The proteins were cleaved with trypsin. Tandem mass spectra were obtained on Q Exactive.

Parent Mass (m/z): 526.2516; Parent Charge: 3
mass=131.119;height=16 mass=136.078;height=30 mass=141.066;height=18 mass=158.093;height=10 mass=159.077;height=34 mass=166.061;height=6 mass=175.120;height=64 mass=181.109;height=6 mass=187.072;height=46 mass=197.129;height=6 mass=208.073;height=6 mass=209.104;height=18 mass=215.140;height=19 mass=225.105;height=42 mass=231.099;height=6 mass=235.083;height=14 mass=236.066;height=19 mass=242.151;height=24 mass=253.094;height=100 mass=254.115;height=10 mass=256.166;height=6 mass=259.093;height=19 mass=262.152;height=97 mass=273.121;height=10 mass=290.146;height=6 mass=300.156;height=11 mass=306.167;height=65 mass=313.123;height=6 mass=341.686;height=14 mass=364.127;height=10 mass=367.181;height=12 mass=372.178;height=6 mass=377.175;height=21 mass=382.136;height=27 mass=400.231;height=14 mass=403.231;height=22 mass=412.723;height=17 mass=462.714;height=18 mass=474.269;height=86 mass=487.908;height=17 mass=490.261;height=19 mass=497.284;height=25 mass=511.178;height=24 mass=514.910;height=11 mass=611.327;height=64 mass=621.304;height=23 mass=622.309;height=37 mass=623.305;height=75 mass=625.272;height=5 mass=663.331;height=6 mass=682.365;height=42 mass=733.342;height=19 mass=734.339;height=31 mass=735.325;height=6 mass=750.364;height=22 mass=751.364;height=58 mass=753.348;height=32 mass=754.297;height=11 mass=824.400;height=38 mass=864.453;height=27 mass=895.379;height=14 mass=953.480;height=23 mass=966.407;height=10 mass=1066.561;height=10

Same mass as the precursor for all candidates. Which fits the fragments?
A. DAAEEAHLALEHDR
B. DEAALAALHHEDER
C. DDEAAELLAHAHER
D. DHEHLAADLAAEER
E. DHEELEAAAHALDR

It's E: DHEELEAAAHALDR. Number of matched b and y ions: 3 for A, 1 for B, 1 for C, 3 for D and 15 for E.

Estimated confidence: very strong, 99%
Fragment assignments: 158.093 y1-NH3 | 175.120 y1 | 235.083 b2-H2O | 253.094 b2 | 273.121 y2-NH3 | 290.146 y2 | 300.156 int ALD | 306.167 y5(2+) | 341.686 y6(2+) | 364.127 b3-H2O | 372.178 int EEL | 382.136 b3 | 403.231 y3 | 412.723 y8(2+) | 474.269 y4 | 487.908 y13(3+) | 511.178 b4 | 611.327 y5 | 682.365 y6 | 895.379 b8 | 953.480 y9 | 1066.561 y10